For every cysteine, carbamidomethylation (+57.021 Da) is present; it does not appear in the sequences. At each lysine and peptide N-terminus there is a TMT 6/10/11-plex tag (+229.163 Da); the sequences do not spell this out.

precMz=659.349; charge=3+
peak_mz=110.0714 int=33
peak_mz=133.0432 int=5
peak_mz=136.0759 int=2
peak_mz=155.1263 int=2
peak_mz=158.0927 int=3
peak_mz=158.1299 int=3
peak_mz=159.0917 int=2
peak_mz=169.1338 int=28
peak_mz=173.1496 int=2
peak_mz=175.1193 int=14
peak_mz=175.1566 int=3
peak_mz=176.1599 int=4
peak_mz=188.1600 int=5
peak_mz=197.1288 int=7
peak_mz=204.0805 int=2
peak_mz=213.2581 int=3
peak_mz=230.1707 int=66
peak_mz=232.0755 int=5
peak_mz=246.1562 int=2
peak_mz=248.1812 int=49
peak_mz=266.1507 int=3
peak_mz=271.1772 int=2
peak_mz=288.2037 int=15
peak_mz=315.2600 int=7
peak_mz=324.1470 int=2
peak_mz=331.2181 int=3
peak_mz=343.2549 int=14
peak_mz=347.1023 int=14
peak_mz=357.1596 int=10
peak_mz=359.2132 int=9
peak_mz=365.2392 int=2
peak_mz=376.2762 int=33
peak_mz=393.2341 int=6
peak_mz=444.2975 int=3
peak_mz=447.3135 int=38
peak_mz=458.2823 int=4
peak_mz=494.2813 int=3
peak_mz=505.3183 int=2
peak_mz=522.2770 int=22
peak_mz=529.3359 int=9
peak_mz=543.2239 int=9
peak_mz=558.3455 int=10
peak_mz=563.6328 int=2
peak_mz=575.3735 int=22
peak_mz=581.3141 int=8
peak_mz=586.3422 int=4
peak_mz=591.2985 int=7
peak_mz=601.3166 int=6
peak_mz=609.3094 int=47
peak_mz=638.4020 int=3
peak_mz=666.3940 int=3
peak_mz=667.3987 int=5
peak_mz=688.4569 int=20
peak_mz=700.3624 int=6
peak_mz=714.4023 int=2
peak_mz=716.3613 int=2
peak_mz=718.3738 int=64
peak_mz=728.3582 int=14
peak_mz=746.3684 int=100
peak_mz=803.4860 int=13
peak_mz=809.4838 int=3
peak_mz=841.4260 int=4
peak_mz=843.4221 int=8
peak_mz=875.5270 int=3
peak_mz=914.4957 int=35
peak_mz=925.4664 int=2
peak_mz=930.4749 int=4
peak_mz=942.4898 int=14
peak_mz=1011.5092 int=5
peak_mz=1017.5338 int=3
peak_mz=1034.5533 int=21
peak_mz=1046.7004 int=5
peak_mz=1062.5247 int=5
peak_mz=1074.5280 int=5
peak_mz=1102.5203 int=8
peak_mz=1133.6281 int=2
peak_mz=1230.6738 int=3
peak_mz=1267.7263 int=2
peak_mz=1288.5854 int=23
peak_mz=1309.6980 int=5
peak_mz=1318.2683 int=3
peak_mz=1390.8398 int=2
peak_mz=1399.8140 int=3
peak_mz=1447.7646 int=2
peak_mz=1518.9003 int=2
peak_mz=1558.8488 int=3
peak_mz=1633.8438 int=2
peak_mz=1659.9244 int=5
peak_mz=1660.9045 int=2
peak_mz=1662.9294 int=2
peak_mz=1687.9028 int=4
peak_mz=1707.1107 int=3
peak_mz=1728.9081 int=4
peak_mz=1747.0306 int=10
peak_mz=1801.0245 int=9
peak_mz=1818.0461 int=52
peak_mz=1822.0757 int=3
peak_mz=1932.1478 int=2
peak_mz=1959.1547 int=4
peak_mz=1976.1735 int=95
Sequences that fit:
1. YESHPVCADLQAK	99%
Cleavages seen: 12 of 12; Neutral mass: 1975.025 Da
Assignments: {"imm(H)": 110.07, "imm(C(cam))": 133.04, "imm(Y)": 136.08, "tag ion": 230.17, "int CAD": 347.10, "int PVC": 357.16, "a1": 365.24, "y1": 376.28, "b1": 393.23, "y2": 447.31, "a2": 494.28, "b2": 522.28, "int PVCAD": 543.22, "y3-NH3": 558.35, "y3": 575.37, "a3": 581.31, "b3-H2O": 591.30, "b3": 609.31, "y4": 688.46, "a4": 718.37, "b4-H2O": 728.36, "b4": 746.37, "y5": 803.49, "b5": 843.42, "a6": 914.50, "b6": 942.49, "y7-NH3": 1017.53, "y7": 1034.55, "a7": 1074.53, "b7": 1102.52, "y8": 1133.63, "y9": 1230.67, "b9": 1288.59}

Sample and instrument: The sample under study is from Homo sapiens. Experimental condition: material: esophageal biopsy; multiplexed: Barrett's esophagus, paired adjacent normal and non-Barrett's control biopsies. The digestion used trypsin. Instrument used: Q Exactive HF-X. Fragment m/z values are singly charged equivalents where a charge could be assigned, and as recorded otherwise.